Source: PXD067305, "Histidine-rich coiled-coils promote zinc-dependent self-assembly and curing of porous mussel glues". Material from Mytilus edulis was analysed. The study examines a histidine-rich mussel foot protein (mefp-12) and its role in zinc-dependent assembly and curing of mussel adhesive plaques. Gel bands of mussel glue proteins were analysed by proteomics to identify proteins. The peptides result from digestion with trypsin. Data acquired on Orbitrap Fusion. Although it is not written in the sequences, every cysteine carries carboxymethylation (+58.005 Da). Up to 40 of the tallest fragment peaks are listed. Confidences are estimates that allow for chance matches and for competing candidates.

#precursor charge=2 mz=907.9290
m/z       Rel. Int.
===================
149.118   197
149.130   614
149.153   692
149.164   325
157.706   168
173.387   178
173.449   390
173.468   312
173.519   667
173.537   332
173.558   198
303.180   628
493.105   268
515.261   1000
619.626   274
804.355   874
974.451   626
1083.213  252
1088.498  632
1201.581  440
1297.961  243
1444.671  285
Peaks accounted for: 303.180 y2, 515.261 y4, 804.355 y7, 974.451 y9, 1088.498 y10, 1201.581 y11, 1444.671 y13
Candidates:
1) GVDVNELNGISSDPDQR (90%)
Theoretical neutral mass: 1813.8442 Da; Precursor error: -0.4 ppm; Share of listed intensity explained: 47%; Cleavages seen: 7 of 16; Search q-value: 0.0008; Source protein: COL6A (MEDL_55952, A0A8S3URJ1); Residues: 170-186; Species: Mytilus edulis; Observed mass: 1813.843 Da; Residues whose order the peaks leave open: G1-V4, N5-E6, G9-I10, S11-D13, P14-D15, Q16-R17